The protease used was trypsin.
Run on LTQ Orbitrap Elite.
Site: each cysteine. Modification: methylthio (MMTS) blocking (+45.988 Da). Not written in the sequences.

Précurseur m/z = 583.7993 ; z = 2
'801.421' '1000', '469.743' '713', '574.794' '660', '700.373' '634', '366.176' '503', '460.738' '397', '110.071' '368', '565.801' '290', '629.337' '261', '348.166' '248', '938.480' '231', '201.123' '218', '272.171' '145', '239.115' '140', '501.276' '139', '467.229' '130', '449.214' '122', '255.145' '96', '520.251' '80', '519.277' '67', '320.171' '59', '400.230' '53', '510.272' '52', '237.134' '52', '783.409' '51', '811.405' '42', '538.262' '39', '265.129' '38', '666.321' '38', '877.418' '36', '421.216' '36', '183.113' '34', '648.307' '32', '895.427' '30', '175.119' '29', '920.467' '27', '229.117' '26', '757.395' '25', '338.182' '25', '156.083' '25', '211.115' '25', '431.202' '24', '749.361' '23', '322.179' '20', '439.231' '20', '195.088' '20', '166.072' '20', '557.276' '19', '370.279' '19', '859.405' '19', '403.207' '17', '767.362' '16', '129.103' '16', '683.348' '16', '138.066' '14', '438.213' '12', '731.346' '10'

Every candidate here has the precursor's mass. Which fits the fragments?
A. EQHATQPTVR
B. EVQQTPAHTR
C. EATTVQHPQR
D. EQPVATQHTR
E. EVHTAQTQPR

E fits best.

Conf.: very strong, 99%
Fragment matches: 801.421 y7, 469.743 y8++, 574.794 precursor-H2O++, 700.373 y6, 366.176 b3, 460.738 y8-H2O++, 110.071 imm. H, 629.337 y5, 348.166 b3-H2O, 938.480 y8, 201.123 a2, 272.171 y2, 239.115 internal HT, 501.276 y4, 467.229 b4, 449.214 b4-H2O, 255.145 y2-NH3, 520.251 b5-H2O, 519.277 y9++, 400.230 y3, 510.272 y9-H2O++, 237.134 internal VH, 783.409 y7-H2O, 538.262 b5, 666.321 b6, 877.418 b8-H2O, 648.307 b6-H2O, 895.427 b8, 175.119 y1, 920.467 y8-H2O, 229.117 b2, 338.182 a3, 749.361 b7-H2O, 439.231 a4, 767.362 b7, 683.348 y6-NH3